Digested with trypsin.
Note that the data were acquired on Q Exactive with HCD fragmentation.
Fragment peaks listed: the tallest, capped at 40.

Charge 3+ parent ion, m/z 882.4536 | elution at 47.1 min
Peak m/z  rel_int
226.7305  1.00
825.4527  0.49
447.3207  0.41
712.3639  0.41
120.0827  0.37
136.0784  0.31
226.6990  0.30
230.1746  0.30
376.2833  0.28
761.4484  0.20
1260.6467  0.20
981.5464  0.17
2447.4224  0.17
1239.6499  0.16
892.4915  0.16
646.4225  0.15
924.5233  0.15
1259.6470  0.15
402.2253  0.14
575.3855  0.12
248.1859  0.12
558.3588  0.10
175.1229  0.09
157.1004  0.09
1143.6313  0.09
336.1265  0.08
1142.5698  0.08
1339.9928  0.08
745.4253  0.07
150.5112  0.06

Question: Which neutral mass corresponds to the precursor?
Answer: Evaluating 3 × (m/z − 1.00728) gives 2644.339 Da.

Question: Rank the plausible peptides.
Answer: [+229.1629]-GDYFLVGYDFPSYMDAQAK[+229.1629], firm

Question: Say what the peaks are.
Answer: 120.08 = F immonium, 136.08 = Y immonium, 157.10 = int(VG), 230.17 = intact tag, 336.13 = int(GYD), 376.28 = y1, 402.23 = b2, 447.32 = y2, 558.36 = y3-NH3, 575.39 = y3, 646.42 = y4, 712.36 = b4, 761.45 = y5, 825.45 = b5, 892.49 = y6, 924.52 = b6, 981.55 = b7, 1239.65 = y9, 1259.65 = b9, 1260.65 = b9 isotope

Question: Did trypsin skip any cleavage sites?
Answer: No site was missed.

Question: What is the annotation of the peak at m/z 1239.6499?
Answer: The ion y9 accounts for m/z 1239.6499: the last 9 residues (PSYMDAQAK), charge 1+.